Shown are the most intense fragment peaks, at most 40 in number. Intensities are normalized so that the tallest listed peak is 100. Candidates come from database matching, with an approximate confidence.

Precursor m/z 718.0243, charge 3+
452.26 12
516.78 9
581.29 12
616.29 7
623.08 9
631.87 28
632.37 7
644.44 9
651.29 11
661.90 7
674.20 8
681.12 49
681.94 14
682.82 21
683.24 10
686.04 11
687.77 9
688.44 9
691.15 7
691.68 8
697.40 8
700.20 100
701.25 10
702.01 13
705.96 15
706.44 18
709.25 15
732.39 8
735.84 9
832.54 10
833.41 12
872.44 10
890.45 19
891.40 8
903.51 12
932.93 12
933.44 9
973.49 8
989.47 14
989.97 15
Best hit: (+304.21)-DIADLAEETGTDEEALR (confidence 0.90)
Modified residues: a TMTpro tag on the N-terminus
Molecular formula: C83[13C]7H147N21[15N]2O37
Bond coverage: 8 of 16
Source protein: O-methyltransferase (KY5_0301, A0A291Q0Q7)
Neutral mass: 2151.051 Da
Order not fixed by the main ion series: D1-L5, D12-A15
Explained peaks: 581.29 b8^2 | 616.29 y11-18^2 | 623.08 b9-18^2 | 631.87 b9^2 | 702.01 b11-18^2 | 732.39 y6 | 832.54 b5 | 833.41 y7 | 890.45 y8 | 891.40 y8 13C | 903.51 b6 | 932.93 b15^2 | 973.49 y9-18 | 989.47 b16^2

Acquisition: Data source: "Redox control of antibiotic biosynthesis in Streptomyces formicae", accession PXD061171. The biological material was derived from Streptomyces formicae. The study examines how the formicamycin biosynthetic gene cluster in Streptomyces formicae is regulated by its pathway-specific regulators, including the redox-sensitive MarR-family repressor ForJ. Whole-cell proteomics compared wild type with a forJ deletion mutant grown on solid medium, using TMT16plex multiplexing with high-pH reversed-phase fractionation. The proteins were cleaved with trypsin. Acquired on Orbitrap Eclipse with CID. Fragment tolerance: 0.5 m/z.